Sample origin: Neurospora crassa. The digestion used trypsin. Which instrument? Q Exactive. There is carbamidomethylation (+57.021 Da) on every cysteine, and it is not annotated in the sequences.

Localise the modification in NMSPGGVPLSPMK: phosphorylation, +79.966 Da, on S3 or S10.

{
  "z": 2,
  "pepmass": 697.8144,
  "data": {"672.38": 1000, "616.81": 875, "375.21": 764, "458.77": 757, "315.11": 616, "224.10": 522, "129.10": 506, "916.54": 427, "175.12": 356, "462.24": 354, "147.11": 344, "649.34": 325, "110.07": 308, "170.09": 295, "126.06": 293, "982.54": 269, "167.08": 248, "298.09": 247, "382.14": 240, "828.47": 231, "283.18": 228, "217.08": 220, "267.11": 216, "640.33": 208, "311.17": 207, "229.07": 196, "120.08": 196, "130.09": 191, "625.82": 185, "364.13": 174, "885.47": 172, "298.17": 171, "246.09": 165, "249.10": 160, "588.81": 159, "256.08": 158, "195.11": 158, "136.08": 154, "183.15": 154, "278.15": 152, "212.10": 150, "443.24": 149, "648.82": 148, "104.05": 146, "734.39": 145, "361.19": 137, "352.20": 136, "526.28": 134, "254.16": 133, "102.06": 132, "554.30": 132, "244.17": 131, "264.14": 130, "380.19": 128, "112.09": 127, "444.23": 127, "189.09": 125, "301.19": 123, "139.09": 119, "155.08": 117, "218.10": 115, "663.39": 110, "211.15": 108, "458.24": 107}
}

Evidence: y4 at 462.24, y6 at 672.38 and y10 at 982.54. Fits S3. Does not fit S10. The site turns out to be S3: NMS[+79.9663]PGGVPLSPMK.

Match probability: 0.99
Peaks accounted for: 672.38 is y6, 375.21 is y3, 315.11 is b3-H3PO4, 129.10 is y1-H2O, 462.24 is y4, 147.11 is y1, 982.54 is y10, 828.47 is y8, 311.17 is PGGV internal, 229.07 is b2-NH3, 130.09 is y1-NH3, 298.17 is PLS internal, 246.09 is b2, 278.15 is y2, 212.10 is PGG internal, 104.05 is imm(M), 526.28 is y11-H3PO4 2+, 444.23 is y4-H2O, 218.10 is a2